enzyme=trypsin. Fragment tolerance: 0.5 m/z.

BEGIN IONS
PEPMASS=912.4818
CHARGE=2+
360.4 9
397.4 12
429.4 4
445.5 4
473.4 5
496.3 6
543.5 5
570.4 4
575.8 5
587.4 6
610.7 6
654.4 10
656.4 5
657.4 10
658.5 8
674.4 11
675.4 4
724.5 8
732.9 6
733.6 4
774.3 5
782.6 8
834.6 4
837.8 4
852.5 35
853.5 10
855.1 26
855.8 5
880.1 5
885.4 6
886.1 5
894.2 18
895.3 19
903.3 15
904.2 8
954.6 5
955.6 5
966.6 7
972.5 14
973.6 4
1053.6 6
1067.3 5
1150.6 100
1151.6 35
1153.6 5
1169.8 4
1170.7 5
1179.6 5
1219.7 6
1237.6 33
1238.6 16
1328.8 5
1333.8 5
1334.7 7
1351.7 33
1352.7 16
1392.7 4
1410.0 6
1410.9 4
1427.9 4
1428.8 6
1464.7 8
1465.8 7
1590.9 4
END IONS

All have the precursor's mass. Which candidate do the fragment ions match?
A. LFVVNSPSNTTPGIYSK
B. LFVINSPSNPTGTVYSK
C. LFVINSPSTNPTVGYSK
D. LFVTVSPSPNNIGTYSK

Best fit: B
Compare the matched b and y ions: 9 for A, 23 for B, 19 for C and 8 for D.

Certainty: 99%
Identified fragments: 1150.6 y11 | 1151.6 y11 isotope | 852.5 y8 | 1351.7 y13 | 1237.6 y12 | 1352.7 y13 isotope | 1238.6 y12 isotope | 903.3 p-H2O++ | 972.5 b9 | 397.4 y3 | 674.4 b6 | 853.5 y8 isotope | 657.4 b6-NH3 | 654.4 y6 | 360.4 b3 | 1464.7 y14 | 1334.7 y13-NH3 | 1465.8 y14 isotope | 966.6 y9 | 1219.7 y12-H2O | 587.4 b5 | 496.3 y4 | 1053.6 y10 | 732.9 y14++ | 1153.6 b11-NH3 | 954.6 b9-H2O | 656.4 b6-H2O | 1328.8 b13 | 1333.8 y13-H2O | 1170.7 b11 | 473.4 b4 | 575.8 y11++ | 1427.9 b14 | 1590.9 b15 | 570.4 b5-NH3 | 834.6 y8-H2O | 973.6 b9 isotope | 675.4 b6 isotope